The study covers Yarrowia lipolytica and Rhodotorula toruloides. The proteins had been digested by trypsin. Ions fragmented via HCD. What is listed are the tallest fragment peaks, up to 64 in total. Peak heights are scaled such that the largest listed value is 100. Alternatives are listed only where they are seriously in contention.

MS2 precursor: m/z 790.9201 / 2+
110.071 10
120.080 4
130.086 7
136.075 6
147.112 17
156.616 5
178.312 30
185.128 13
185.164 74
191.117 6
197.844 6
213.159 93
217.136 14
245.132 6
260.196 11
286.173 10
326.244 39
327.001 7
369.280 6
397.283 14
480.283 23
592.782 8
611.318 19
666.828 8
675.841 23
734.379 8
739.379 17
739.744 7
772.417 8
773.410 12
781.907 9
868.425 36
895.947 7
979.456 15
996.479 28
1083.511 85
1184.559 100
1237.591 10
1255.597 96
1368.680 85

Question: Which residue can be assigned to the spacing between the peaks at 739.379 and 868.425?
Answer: Gap of 129.046 observed, consistent with residue mass 129.043 for glutamate (E).

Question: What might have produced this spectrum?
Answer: LVLATSQEQMGYLK
Confidence in the match: 0.99

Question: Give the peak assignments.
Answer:
147.112,y1
260.196,y2
480.283,y4
611.318,y5
739.379,y6
868.425,y7
996.479,y8
1083.511,y9
1184.559,y10
592.782,y10^2
1255.597,y11
1368.680,y12
734.379,y13^2
213.159,b2
326.244,b3
397.283,b4
130.086,y1-NH3
979.456,y8-NH3
1237.591,y11-H2O
675.841,y12-H2O^2
185.164,a2
781.907,precursor-H2O^2
185.128,internal LA
136.075,Y immonium

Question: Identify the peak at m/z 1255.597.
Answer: m/z 1255.597 represents y11, namely the last 11 residues (ATSQEQMGYLK), charge 1+.

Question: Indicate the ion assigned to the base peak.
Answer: At m/z 1184.559: y10, corresponding to the last 10 residues (TSQEQMGYLK), charge 1+.